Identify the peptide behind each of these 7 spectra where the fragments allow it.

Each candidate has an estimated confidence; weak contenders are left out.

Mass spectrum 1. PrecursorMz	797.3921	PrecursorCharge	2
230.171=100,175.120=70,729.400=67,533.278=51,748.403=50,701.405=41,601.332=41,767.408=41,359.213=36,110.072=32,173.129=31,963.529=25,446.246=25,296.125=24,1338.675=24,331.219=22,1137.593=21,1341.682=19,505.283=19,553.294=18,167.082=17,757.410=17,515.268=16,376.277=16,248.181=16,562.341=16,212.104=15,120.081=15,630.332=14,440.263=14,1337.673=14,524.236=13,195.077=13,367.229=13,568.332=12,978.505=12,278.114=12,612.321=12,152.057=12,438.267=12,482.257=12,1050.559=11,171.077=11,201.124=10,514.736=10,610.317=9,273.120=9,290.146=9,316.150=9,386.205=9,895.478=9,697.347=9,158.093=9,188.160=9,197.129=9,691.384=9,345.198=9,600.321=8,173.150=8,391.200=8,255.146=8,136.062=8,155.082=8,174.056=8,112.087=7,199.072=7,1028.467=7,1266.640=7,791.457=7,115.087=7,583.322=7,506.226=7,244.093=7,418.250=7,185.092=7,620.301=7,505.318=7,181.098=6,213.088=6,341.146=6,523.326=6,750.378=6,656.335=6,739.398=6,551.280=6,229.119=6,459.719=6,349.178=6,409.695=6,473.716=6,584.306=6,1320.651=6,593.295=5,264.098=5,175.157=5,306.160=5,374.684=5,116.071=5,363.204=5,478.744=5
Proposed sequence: (tmt)-ESSPVPS(ph)PTLDR
Reliability: high, 99%
Next best: nothing close
Modified residues: a TMT 6/10/11-plex tag on the N-terminus and phosphorylation on S7
Bond coverage: 8 of 11
Annotated peaks: 230.171 is tag ion; 175.120 is y1; 729.400 is b5; 533.278 is b3; 748.403 is parent-H3PO4^2; 701.405 is a5; 601.332 is y5; 767.408 is y7-H3PO4; 359.213 is b1; 963.529 is y9-H3PO4; 446.246 is b2; 331.219 is a1; 1137.593 is y11-H3PO4; 505.283 is a3; 167.082 is internal SP-H2O; 515.268 is b3-H2O; 630.332 is b4; 612.321 is b4-H2O; 1050.559 is y10-H3PO4; 201.124 is internal LD-CO; 273.120 is y2-NH3; 290.146 is y2; 386.205 is y3-NH3; 895.478 is b7-H3PO4; 158.093 is y1-NH3; 197.129 is internal PV; 112.087 is imm. R-NH3; 583.322 is y5-H2O; 418.250 is a2; 185.092 is internal SP; 229.119 is internal LD; 584.306 is y5-NH3

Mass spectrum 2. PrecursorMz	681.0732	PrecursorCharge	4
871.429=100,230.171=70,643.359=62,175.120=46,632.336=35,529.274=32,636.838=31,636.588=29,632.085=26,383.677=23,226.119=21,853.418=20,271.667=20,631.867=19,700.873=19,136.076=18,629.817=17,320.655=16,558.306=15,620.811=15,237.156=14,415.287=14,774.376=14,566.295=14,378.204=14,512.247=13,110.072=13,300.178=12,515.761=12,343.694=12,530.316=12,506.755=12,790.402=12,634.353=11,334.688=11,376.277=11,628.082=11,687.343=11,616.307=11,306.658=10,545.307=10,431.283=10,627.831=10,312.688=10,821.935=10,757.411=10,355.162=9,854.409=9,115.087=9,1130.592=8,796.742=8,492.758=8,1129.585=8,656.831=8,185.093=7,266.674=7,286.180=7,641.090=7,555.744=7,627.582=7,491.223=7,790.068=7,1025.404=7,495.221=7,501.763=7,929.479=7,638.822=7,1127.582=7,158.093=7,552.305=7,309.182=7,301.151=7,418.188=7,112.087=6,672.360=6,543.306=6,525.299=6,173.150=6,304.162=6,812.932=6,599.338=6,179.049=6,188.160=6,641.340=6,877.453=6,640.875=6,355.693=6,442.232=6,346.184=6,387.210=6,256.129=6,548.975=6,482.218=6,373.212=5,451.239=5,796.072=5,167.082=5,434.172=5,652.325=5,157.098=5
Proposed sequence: (tmt)-SRS(ph)GS(ph)SQELDGK(tmt)PSASPQER
Reliability: medium, 65%
Next best: (tmt)-SRS(ph)GSS(ph)QELDGK(tmt)PSASPQER (very low, 15%); (tmt)-S(ph)RSGS(ph)SQELDGK(tmt)PSASPQER (very low, 10%)
Too few site-determining ions to place the modification firmly.
Annotated peaks (first sequence): 871.429 is y8; 230.171 is tag ion; 643.359 is y10^2; 175.120 is y1; 529.274 is y4; 383.677 is b5-H3PO4^2; 853.418 is y8-H2O; 271.667 is b3-H3PO4^2; 700.873 is y11^2; 320.655 is b3^2; 237.156 is b2^2; 774.376 is y7; 512.247 is y4-NH3; 300.178 is b4-H3PO4^2; 530.316 is internal DGK(tmt); 634.353 is y10-H2O^2; 687.343 is y6; 616.307 is y5; 821.935 is y13^2; 757.411 is y12^2; 355.162 is internal PQE; 854.409 is y8-NH3; 555.744 is b8-H3PO4^2; 491.223 is b7-H3PO4^2; 929.479 is y15^2; 158.093 is y1-NH3; 112.087 is imm. R-NH3; 304.162 is y2; 812.932 is y13-H2O^2; 877.453 is y14-NH3^2; 256.129 is internal PSA

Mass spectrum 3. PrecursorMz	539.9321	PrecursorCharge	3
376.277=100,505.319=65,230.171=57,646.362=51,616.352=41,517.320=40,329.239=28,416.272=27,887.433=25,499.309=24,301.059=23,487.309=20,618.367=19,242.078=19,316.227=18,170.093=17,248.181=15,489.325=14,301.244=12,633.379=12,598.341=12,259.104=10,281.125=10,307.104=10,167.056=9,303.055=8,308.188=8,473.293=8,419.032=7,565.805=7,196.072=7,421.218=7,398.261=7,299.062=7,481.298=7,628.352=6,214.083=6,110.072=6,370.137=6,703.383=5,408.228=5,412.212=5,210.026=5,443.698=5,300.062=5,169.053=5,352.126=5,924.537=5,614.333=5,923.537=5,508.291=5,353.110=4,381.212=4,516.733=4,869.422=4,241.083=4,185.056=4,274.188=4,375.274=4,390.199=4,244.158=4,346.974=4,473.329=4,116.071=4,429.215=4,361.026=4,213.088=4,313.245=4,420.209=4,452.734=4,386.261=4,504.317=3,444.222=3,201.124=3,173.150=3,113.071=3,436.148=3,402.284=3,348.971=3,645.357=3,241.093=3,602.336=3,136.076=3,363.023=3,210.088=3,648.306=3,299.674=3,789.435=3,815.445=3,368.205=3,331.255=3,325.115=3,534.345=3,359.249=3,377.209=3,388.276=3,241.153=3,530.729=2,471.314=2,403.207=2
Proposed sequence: (tmt)-VSTEGS(ph)DQEK(tmt)
Reliability: high, 99%
Next best: nothing close
Modified residues: a TMT 6/10/11-plex tag on the N-terminus, phosphorylation on S6 and a TMT 6/10/11-plex tag on K10
Bond coverage: 8 of 9
Annotated peaks: 376.277 is y1; 505.319 is y2; 230.171 is tag ion; 646.362 is b4; 616.352 is y3-NH3; 517.320 is b3; 329.239 is b1; 416.272 is b2; 887.433 is b7-H3PO4; 499.309 is b3-H2O; 487.309 is y2-H2O; 618.367 is a4; 489.325 is a3; 301.244 is a1; 633.379 is y3; 308.188 is y3-H2O^2; 398.261 is b2-H2O; 628.352 is b4-H2O; 703.383 is b5; 244.158 is y2-H2O^2; 359.249 is y1-NH3; 388.276 is a2

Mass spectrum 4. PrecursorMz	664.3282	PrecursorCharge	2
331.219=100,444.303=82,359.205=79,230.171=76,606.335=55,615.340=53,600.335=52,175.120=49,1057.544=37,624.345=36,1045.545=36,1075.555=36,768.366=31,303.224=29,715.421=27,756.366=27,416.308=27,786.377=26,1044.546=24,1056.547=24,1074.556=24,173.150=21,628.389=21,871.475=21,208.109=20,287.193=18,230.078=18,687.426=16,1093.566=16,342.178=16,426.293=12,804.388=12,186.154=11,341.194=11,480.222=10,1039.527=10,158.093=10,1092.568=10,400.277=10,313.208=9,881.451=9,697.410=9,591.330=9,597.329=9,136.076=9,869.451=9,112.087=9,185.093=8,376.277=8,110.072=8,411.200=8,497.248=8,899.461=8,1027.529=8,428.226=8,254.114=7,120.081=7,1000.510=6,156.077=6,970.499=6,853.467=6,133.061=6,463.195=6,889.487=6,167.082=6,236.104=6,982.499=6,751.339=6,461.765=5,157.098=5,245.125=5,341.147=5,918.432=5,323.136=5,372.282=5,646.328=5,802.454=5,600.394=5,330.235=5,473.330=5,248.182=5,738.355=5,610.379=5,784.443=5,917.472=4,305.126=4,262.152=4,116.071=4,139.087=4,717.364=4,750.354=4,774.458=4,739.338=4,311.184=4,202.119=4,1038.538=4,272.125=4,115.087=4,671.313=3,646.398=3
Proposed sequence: (tmt)-TLPSSSS(ph)PSR
Reliability: high, 98%
Next best: nothing close
Modified residues: a TMT 6/10/11-plex tag on the N-terminus and phosphorylation on S7
Bond coverage: 8 of 9
Annotated peaks: 331.219 is b1; 444.303 is b2; 359.205 is y3; 230.171 is tag ion; 615.340 is parent-H3PO4^2; 175.120 is y1; 303.224 is a1; 715.421 is b5; 416.308 is a2; 786.377 is y8-H3PO4; 628.389 is b4; 871.475 is b7-H3PO4; 687.426 is a5; 342.178 is y3-NH3; 426.293 is b2-H2O; 341.194 is y3-H2O; 158.093 is y1-NH3; 697.410 is b5-H2O; 112.087 is imm. R-NH3; 899.461 is y9-H3PO4; 428.226 is y4-H3PO4; 254.114 is internal PSS-H2O; 245.125 is y2-NH3; 802.454 is b6; 600.394 is a4; 610.379 is b4-H2O; 784.443 is b6-H2O; 262.152 is y2; 774.458 is a6; 272.125 is internal PSS

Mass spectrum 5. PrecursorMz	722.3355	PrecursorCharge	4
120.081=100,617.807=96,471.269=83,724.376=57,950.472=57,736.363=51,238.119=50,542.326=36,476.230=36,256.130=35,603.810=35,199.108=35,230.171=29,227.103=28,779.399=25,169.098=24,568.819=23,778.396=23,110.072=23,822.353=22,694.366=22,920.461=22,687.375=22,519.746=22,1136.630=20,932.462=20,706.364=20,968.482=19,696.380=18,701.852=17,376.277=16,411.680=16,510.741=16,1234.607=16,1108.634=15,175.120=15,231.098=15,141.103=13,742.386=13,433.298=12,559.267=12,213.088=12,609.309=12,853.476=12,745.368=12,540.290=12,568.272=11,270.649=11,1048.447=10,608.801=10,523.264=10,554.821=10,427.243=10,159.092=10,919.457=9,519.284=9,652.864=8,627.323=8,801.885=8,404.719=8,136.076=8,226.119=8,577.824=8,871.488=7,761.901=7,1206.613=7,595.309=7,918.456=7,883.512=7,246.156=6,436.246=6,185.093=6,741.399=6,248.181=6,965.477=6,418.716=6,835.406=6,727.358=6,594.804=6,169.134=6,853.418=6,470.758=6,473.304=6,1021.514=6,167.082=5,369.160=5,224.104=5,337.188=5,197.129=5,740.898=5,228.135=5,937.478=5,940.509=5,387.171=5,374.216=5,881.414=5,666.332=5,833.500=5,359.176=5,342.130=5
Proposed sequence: (tmt)-SRS(ph)PVDSPVPASMFAPEPSS(ph)PGAAR
Reliability: fairly high, 90%
Next best: nothing close
Modified residues: a TMT 6/10/11-plex tag on the N-terminus, phosphorylation on S3 and phosphorylation on S20
Bond coverage: 15 of 24
Annotated peaks: 120.081 is imm. F; 617.807 is b9^2; 471.269 is y5; 724.376 is y8-H3PO4; 950.472 is y10-H3PO4; 736.363 is b12-H2O^2; 238.119 is internal PAS-H2O; 542.326 is b3-H3PO4; 476.230 is b6^2; 256.130 is internal PAS; 199.108 is internal PE-CO; 230.171 is tag ion; 227.103 is internal PE; 169.098 is internal PA; 568.819 is b9-H3PO4^2; 822.353 is y8; 519.746 is b7^2; 1136.630 is b9-H3PO4; 696.380 is b12-H3PO4^2; 701.852 is b11^2; 411.680 is y8^2; 510.741 is b7-H2O^2; 1234.607 is b9; 175.120 is y1; 141.103 is internal PA-CO; 559.267 is b8-H2O^2; 609.309 is b9-H2O^2 isotope; 853.476 is b6-H3PO4; 745.368 is b12^2; 540.290 is y6-H3PO4; 568.272 is b8^2; 270.649 is y6-H3PO4^2; 1048.447 is y10; 608.801 is b9-H2O^2; 427.243 is b6-H3PO4^2; 519.284 is b8-H3PO4^2; 652.864 is b11-H3PO4^2; 627.323 is y7-H3PO4; 801.885 is b13-H2O^2; 226.119 is internal PGA; 761.901 is b13-H3PO4^2; 1206.613 is a9; 595.309 is internal PVDSPV; 246.156 is y2; 185.093 is internal SP; 418.716 is b5^2; 169.134 is internal PV-CO; 853.418 is y9-H3PO4; 470.758 is b7-H3PO4^2; 473.304 is b2; 1021.514 is y11-H3PO4; 167.082 is internal SP-H2O; 197.129 is internal PV; 940.509 is b7-H3PO4; 387.171 is internal PASM; 374.216 is y4; 666.332 is b10^2

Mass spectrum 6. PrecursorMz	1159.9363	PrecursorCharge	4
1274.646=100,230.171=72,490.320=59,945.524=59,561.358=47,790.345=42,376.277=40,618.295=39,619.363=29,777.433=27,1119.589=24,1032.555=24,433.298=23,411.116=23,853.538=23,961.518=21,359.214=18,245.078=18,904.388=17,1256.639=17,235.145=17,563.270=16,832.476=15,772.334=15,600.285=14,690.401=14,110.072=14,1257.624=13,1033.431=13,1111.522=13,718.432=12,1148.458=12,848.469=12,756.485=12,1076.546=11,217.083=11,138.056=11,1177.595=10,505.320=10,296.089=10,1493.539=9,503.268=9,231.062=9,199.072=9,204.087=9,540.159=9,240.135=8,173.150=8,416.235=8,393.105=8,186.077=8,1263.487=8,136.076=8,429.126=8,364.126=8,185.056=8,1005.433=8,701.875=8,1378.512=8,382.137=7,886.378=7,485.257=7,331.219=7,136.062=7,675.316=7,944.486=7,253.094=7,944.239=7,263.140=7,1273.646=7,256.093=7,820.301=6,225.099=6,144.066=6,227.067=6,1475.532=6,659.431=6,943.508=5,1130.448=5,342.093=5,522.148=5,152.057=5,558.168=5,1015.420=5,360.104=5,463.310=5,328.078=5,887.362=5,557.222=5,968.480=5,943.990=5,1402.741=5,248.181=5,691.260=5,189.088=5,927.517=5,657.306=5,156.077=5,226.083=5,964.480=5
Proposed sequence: (tmt)-EGSDGDNEDDDDEGS(ph)GSEEDENDEGNDEDHSSPASEAGGK(tmt)
Reliability: low, 50%
Next best: (tmt)-EGSDGDNEDDDDEGSGS(ph)EEDENDEGNDEDHSSPASEAGGK(tmt) (low, 50%)
Too few site-determining ions to place the modification firmly.
Annotated peaks (first sequence): 230.171 is tag ion; 490.320 is y3; 945.524 is y8; 561.358 is y4; 790.345 is b6; 376.277 is y1; 618.295 is b4; 777.433 is y6; 1119.589 is y10; 1032.555 is y9; 433.298 is y2; 359.214 is b1; 245.078 is internal ED; 904.388 is b7; 1256.639 is y11; 772.334 is b6-H2O; 600.285 is b4-H2O; 690.401 is y5; 110.072 is imm. H; 1257.624 is y11 isotope; 1033.431 is b8; 1148.458 is b9; 848.469 is y7; 217.083 is internal SE; 1493.539 is b12; 503.268 is b3; 231.062 is internal DD; 199.072 is internal SE-H2O; 416.235 is b2; 1263.487 is b10; 364.126 is internal EDH-H2O; 1005.433 is a8; 1378.512 is b11; 382.137 is internal EDH; 886.378 is b7-H2O; 485.257 is b3-H2O; 331.219 is a1; 675.316 is b5; 253.094 is internal DH; 225.099 is internal HS; 227.067 is internal ED-H2O; 1475.532 is b12-H2O; 1130.448 is b9-H2O; 342.093 is internal EDD-H2O; 1015.420 is b8-H2O; 360.104 is internal EDD; 887.362 is b7-NH3; 189.088 is internal SE-CO; 927.517 is y8-H2O; 657.306 is b5-H2O

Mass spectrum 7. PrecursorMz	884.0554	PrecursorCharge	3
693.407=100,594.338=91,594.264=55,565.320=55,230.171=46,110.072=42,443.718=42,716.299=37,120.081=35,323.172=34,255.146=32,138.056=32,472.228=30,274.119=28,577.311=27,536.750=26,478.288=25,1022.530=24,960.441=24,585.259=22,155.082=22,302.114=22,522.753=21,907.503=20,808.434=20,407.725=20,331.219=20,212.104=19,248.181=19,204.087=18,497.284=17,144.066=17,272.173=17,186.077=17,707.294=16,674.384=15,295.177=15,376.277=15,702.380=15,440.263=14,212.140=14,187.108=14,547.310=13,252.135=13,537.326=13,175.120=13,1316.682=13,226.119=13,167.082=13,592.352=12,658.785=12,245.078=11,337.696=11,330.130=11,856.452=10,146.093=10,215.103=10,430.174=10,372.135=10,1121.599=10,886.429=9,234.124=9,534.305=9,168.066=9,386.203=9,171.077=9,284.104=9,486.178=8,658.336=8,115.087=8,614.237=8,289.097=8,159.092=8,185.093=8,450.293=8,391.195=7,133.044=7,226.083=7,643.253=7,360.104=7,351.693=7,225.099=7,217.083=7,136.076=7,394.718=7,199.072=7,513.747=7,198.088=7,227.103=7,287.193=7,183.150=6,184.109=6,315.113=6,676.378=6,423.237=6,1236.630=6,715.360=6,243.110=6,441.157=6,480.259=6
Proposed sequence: (tmt)-TFSHS(ph)DGEDEDVDVDVPGPAPR
Reliability: high, 99%
Next best: nothing close
Modified residues: a TMT 6/10/11-plex tag on the N-terminus and phosphorylation on S5
Bond coverage: 16 of 21
Annotated peaks: 693.407 is y7; 594.338 is y6; 594.264 is b9-H3PO4^2; 565.320 is b3; 230.171 is tag ion; 110.072 is imm. H; 443.718 is b6-H3PO4^2; 716.299 is b11-H3PO4^2; 120.081 is imm. F; 323.172 is internal PGPA; 255.146 is y2-NH3; 472.228 is b7-H3PO4^2; 577.311 is y6-NH3; 536.750 is b8-H3PO4^2; 478.288 is b2; 1022.530 is y10; 155.082 is internal PG; 907.503 is y9; 808.434 is y8; 331.219 is b1; 497.284 is y5; 272.173 is y2; 674.384 is a4; 702.380 is b4; 440.263 is y4; 187.108 is internal DV-CO; 547.310 is b3-H2O; 252.135 is internal PGP; 537.326 is a3; 175.120 is y1; 226.119 is internal GPA; 658.785 is b10-H3PO4^2; 245.078 is internal ED; 330.130 is internal DVD; 215.103 is internal DV; 1121.599 is y11; 886.429 is b6-H3PO4; 386.203 is b5-H3PO4^2; 450.293 is a2; 643.253 is b9^2; 360.104 is internal DED; 351.693 is b4^2; 225.099 is internal SH; 217.083 is internal ED-CO; 676.378 is y7-NH3; 423.237 is y4-NH3; 1236.630 is y12; 480.259 is y5-NH3

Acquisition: The sample was obtained from Mus musculus.